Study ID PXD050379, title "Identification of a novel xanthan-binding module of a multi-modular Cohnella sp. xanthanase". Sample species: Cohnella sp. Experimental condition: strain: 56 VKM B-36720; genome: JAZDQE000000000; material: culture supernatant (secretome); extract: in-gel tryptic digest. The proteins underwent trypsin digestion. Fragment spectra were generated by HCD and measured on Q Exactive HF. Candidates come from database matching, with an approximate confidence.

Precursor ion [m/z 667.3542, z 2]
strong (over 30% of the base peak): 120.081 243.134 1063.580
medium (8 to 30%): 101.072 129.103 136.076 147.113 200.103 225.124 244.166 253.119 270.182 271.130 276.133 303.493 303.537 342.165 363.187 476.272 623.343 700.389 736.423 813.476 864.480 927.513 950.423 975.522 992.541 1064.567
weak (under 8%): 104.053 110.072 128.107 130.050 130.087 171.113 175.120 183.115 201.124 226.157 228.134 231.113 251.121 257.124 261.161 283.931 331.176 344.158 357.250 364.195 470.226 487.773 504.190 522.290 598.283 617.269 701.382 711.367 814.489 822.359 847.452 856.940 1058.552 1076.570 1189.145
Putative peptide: (+42.01)-DIAQQLFISEK (moderate)
Observed mass: 1332.694 Da
Ion assignments: 101.072 [imm. Q] | 120.081 [imm. F] | 129.103 [y1-H2O] | 130.050 [a1] | 130.087 [y1-NH3] | 147.113 [y1] | 183.115 [internal-IS-H2O] | 200.103 [internal-AQ] | 201.124 [internal-IS] | 243.134 [a2] | 253.119 [b2-H2O] | 257.124 [internal-QQ] | 261.161 [internal-LF] | 271.130 [b2] | 342.165 [b3] | 363.187 [y3] | 470.226 [b4] | 476.272 [y4] | 487.773 [y8-H2O++] | 598.283 [b5] | 623.343 [y5] | 711.367 [b6] | 736.423 [y6] | 847.452 [y7-NH3] | 864.480 [y7] | 975.522 [y8-NH3] | 992.541 [y8] | 1058.552 [b9] | 1063.580 [y9]